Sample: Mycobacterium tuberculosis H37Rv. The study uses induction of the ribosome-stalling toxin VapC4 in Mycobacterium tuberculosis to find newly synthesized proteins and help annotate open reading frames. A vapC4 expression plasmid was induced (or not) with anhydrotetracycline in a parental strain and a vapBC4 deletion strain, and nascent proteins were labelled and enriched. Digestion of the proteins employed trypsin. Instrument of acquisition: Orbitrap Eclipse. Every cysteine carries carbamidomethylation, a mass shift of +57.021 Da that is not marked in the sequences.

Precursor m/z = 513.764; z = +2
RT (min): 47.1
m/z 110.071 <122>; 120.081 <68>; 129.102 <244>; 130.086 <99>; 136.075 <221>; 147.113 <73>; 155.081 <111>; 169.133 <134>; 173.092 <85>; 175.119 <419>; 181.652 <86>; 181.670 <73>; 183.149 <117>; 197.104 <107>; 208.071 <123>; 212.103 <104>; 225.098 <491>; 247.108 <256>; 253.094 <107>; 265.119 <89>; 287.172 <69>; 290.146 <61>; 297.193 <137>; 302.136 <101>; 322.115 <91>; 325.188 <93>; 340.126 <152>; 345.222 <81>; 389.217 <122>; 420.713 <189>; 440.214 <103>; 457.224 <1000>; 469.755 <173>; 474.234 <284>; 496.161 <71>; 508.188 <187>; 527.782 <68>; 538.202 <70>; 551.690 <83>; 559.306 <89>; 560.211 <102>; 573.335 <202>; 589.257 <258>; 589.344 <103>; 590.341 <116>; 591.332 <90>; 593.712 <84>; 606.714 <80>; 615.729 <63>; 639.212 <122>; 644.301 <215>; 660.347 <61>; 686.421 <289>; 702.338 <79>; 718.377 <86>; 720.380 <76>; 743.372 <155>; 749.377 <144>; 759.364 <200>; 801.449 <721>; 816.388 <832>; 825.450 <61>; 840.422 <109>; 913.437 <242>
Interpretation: LPGGIDSPDR
Conf.: 99%
Could also be: none
PTMs: none
Matched intensity: 36%
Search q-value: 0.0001
From protein: Mycocerosic acid synthase-like polyketide synthase (pks5, O53901)
Species: Mycobacterium tuberculosis
Precursor neutral mass: 1025.513 Da
Order taken from the database: S7-P8
Ion assignments:
m/z 110.071 <122> ?; 120.081 <68> ?; 129.102 <244> ?; 130.086 <99> ?; 136.075 <221> ?; 147.113 <73> ?; 155.081 <111> ?; 169.133 <134> ?; 173.092 <85> ?; 175.119 <419> y1; 181.652 <86> ?; 181.670 <73> ?; 183.149 <117> a2; 197.104 <107> ?; 208.071 <123> ?; 212.103 <104> PGG internal; 225.098 <491> ?; 247.108 <256> ?; 253.094 <107> ?; 265.119 <89> ?; 287.172 <69> ?; 290.146 <61> y2; 297.193 <137> a4; 302.136 <101> ?; 322.115 <91> ?; 325.188 <93> b4; 340.126 <152> ?; 345.222 <81> ?; 389.217 <122> ?; 420.713 <189> ?; 440.214 <103> PGGID internal; 457.224 <1000> y9^2+; 469.755 <173> ?; 474.234 <284> y4; 496.161 <71> ?; 508.188 <187> ?; 527.782 <68> ?; 538.202 <70> ?; 551.690 <83> ?; 559.306 <89> ?; 560.211 <102> ?; 573.335 <202> ?; 589.257 <258> y5; 589.344 <103> ?; 590.341 <116> ?; 591.332 <90> ?; 593.712 <84> ?; 606.714 <80> ?; 615.729 <63> ?; 639.212 <122> ?; 644.301 <215> ?; 660.347 <61> ?; 686.421 <289> ?; 702.338 <79> y6; 718.377 <86> ?; 720.380 <76> ?; 743.372 <155> ?; 749.377 <144> ?; 759.364 <200> y7; 801.449 <721> ?; 816.388 <832> y8; 825.450 <61> ?; 840.422 <109> ?; 913.437 <242> y9
Probably co-isolated: SHDLVEGIR/2 at m/z 513.27, with 225.098 b2 | 340.126 b3 | 345.222 y3 | 573.335 y5 | 686.421 y6 | 801.449 y7